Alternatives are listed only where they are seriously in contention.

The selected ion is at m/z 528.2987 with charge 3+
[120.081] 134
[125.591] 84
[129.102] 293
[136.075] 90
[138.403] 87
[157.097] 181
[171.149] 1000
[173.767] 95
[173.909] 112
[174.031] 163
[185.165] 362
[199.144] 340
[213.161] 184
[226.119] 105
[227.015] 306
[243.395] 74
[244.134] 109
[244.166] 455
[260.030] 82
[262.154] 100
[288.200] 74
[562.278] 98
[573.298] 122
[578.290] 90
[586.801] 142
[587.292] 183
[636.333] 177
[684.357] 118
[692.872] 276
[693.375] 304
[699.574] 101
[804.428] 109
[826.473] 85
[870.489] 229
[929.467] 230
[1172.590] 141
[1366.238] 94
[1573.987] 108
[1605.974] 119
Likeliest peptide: VVLVDKENINNTPK (probable)
Precursor error: +1.0 ppm; Share of listed intensity explained: 59%; Bonds covered: 6 of 13; Source protein: Transcription termination factor 1 (TTF1, Q15361); Protein positions: 104-117; Protein's organism: Homo sapiens; Peptide ends: one end was not made by the enzyme; Residues whose order the peaks leave open: D5-K6, E7-I9, N10-T12, P13-K14
Annotated peaks: 129.102 is y1-H2O | 171.149 is a2 | 185.165 is internal VL-CO | 199.144 is b2 | 213.161 is internal VL | 244.166 is y2 | 573.298 is y5 | 578.290 is y10-NH3 2+ | 586.801 is y10 2+ | 636.333 is y11 2+ | 684.357 is y12-NH3 2+ | 692.872 is y12 2+ | 693.375 is y12 2+ 13C | 929.467 is y8 | 1172.590 is y10

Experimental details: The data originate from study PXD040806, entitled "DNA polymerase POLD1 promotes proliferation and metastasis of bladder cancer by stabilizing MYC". The sample derives from Homo sapiens. Sample conditions: strain: HEK 293T; material: cells; extract: anti-Flag immunoprecipitate. Protein digestion was performed with trypsin. MS instrument: Orbitrap Exploris 480 | fragmentation: HCD.